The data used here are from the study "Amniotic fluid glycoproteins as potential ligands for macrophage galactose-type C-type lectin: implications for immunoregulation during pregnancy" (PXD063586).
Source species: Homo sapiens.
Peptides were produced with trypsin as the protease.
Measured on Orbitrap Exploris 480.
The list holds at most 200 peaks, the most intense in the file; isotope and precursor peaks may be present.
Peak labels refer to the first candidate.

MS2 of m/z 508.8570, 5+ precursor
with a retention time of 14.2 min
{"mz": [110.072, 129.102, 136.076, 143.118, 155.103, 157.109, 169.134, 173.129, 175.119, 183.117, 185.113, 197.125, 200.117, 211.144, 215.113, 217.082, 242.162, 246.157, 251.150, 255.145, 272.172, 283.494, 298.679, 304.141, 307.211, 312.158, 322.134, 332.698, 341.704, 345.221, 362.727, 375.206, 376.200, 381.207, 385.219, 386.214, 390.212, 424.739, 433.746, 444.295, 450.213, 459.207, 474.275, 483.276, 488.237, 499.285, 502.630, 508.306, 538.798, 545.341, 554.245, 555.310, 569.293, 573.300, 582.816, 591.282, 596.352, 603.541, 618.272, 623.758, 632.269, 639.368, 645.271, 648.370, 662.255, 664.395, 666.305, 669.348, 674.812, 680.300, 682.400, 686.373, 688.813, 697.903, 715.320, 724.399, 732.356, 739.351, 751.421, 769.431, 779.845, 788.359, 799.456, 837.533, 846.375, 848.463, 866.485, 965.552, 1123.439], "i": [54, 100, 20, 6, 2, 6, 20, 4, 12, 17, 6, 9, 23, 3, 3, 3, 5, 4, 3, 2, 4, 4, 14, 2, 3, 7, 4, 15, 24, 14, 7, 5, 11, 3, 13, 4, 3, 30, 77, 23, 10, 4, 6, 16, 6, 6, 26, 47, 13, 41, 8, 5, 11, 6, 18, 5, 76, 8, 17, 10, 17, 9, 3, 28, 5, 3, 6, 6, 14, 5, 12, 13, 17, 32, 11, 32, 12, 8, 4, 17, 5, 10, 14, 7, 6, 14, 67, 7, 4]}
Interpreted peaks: 175.12 -> y1 +R | 246.16 -> y2 +A | 345.22 -> y3 +V | 444.30 -> y4 +V | 545.34 -> y5 +T | 682.40 -> y6 +H | 341.70 -> y6++ | 769.43 -> y7 +S | 385.22 -> y7++ | 866.49 -> y8 +P | 433.75 -> y8++ | 965.55 -> y9 +V | 483.28 -> y9++ | 639.37 -> y12++ +LAQ | 739.35 -> y19+++ | 569.29 -> b5 | 732.36 -> b6 +Y | 632.27 -> b10++ | 688.81 -> b11++ +L | 788.36 -> b13++ +AQ | 591.28 -> b15+++ +VP | 157.11 -> y1-H2O | 664.40 -> y6-H2O | 332.70 -> y6-H2O++ | 751.42 -> y7-H2O | 424.74 -> y8-H2O++ | 474.28 -> y9-H2O++ | 538.80 -> y10-NH3++ | 307.21 -> b3-H2O | 623.76 -> b10-NH3++ | 680.30 -> b11-NH3++ | 779.85 -> b13-NH3++ | 251.15 -> int HL | 110.07 -> imm. H | 136.08 -> imm. Y
Proposed sequence: KPVDEYKDC(triox)HLAQVPSHTVVAR [very likely, 85%]
Modifications: trioxidation on C9; Chemical formula: C109H174N32O36S; Intensity explained: 46%; Bond coverage: 14 of 21; Source protein: Serotransferrin (TF, P02787); Location: 252-273; Organism: Homo sapiens; Residues the ladder does not order: K1-V3, D4-E5, K7-H10, A12-Q13